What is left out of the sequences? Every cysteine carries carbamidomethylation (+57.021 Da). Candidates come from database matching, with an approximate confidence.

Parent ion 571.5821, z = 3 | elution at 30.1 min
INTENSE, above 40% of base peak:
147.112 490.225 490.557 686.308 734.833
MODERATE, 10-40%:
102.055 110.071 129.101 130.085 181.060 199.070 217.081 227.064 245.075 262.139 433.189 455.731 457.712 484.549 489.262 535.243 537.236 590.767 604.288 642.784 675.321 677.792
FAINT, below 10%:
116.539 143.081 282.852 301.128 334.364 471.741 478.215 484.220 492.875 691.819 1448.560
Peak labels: 147.112 [y1 +K]; 262.139 [y2 +D]; 489.262 [y4 +NL]; 604.288 [y5 +N(+0.98)]; 675.321 [y6 +A]; 535.243 [y9(2+) +HQE]; 642.784 [y11(2+) +SQ]; 686.308 [y12(2+) +S]; 734.833 [y13(2+) +P]; 490.225 [y13(3+)]; 245.075 [b2 +ED]; 129.101 [y1-H2O]; 130.085 [y1-NH3]; 457.712 [y8-H2O(2+)]; 590.767 [y10-NH3(2+)]; 677.792 [y12-NH3(2+)]; 227.064 [b2-H2O]; 102.055 [a1]; 217.081 [a2]; 537.236 [internal PSSQH]; 110.071 [imm. H]; 490.557 [y13(3+) 13C]
Possible sequences:
* EDPSSQHQEAN(+0.98)NLDK: 0.95
* EDPSSQHQEANN(+0.98)LDK: 0.05
Too few site-determining ions to place the modification firmly.
PTMs: deamidation on N11; Elemental formula: C68H105N21O31; Theoretical neutral mass: 1711.7285 Da; Matched intensity: 78%; Backbone bonds with an ion: 9 of 14; From protein: Sodium/hydrogen exchanger 9 (SLC9A9, Q8IVB4); Residues whose order the peaks leave open: E1-D2, S5-Q6, H7-E9, N12-L13

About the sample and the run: In terms of species, the sample is from Homo sapiens. The sample: material: colorectal tissue, microdissected cells (FFPE); clinical group: adenoma. Digestion enzyme: trypsin. Note that fragmentation was by HCD.